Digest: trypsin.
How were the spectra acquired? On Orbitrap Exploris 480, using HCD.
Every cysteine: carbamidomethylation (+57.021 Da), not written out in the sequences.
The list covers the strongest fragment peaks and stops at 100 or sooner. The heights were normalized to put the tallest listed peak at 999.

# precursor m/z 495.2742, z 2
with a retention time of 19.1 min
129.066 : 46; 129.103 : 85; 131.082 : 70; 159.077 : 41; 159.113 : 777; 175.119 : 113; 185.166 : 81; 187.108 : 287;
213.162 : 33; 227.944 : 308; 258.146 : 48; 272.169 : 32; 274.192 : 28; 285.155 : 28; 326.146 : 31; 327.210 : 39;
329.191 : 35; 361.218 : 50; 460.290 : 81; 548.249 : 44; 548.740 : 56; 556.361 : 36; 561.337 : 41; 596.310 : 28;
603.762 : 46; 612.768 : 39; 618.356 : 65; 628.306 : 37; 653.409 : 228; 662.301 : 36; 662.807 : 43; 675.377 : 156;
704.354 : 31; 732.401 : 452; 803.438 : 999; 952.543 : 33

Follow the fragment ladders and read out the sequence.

The precursor, m/z 495.2742 with charge state 2+, has neutral mass 988.534 Da.

y series, reading in from the C-terminus, initial value water plus a proton (19.018):
y1 175.119: +156.101 = R
y2 274.192: +99.073 = V
y3 361.218: +87.026 = S
y4 460.290: +99.072 = V
y5 561.337: +101.047 = T
y6 618.356: +57.019 = G
y7 675.377: +57.021 = G
y8 732.401: +57.024 = G
y9 803.438: +71.037 = A
Delta mass, final y ion to intact peptide (MH+): 186.10 = tentatively S + V, order unknown

For the b series, read from the N-terminus and start from a proton (1.007):
b2 187.108: +186.101 = tentatively S + V, order unknown
b3 258.146: +71.038 = A

From these steps alone: {186.101}AGGGTVSVR.

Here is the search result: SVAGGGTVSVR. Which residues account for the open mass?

SV accounts for the 186.101 gap (calc. 186.100).
Calculated mass 988.530 Da; observed 988.534 Da.

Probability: 99%
Labelled peaks: [(803.44, "y9"), (159.11, "a2"), (732.40, "y8"), (187.11, "b2"), (675.38, "y7"), (175.12, "y1"), (460.29, "y4"), (131.08, "internal-GT-CO"), (618.36, "y6"), (361.22, "y3"), (258.15, "b3"), (129.07, "internal-AG"), (159.08, "internal-GT"), (561.34, "y5"), (329.19, "y7-H2O²⁺"), (272.17, "y5-H2O²⁺"), (285.16, "internal-VAGG"), (274.19, "y2")]